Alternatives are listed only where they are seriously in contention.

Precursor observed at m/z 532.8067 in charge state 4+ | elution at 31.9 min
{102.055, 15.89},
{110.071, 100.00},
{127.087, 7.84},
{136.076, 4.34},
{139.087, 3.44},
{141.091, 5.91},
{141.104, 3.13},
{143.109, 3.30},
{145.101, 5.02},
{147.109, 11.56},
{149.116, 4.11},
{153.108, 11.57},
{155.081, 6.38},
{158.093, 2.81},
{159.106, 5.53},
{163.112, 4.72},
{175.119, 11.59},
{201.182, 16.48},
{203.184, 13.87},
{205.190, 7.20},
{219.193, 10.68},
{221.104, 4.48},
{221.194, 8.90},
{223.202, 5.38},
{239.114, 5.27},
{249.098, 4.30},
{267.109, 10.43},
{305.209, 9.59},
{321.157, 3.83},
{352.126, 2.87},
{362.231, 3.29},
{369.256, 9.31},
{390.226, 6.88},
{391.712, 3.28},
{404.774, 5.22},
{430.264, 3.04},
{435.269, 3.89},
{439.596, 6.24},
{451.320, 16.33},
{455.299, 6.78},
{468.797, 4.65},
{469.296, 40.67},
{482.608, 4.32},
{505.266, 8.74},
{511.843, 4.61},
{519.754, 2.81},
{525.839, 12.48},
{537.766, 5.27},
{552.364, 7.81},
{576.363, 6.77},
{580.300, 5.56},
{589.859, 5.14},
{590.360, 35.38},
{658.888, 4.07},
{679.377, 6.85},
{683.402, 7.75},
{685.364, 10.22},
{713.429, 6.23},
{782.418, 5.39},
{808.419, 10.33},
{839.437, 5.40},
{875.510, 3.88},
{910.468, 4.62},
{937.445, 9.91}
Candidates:
  (+304.21)-K(+304.21)AEIEHEMTK(+304.21) (prob. 99%)
Elemental formula: C72[13C]21H158N23[15N]3O27S
Precursor mass error: -7.0 ppm
Explained intensity: 50%
Cleavages seen: 9 of 9
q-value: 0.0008
Precursor neutral mass: 2127.198 Da
Identified fragments: imm(E) 102.06; imm(H) 110.07; int(EH-CO) 239.11; int(EH-H2O) 249.10; int(EH) 267.11; intact tag 305.21; b1(2+) 369.26; b2(2+) 404.77; b6(3+) 439.60; y1 451.32; b3(2+) 469.30; b7(3+) 482.61; b4(2+) 525.84; y2 552.36; b5(2+) 590.36; b6(2+) 658.89; y3 683.40

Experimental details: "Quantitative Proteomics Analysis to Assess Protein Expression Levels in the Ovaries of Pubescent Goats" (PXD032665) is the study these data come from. This one is from Capra hircus. Experimental condition: strain: Anhui white goat; material: ovary; itraq mix: prepubertal and pubertal ovaries. The protease here was trypsin. MS/MS acquired on Q Exactive HF.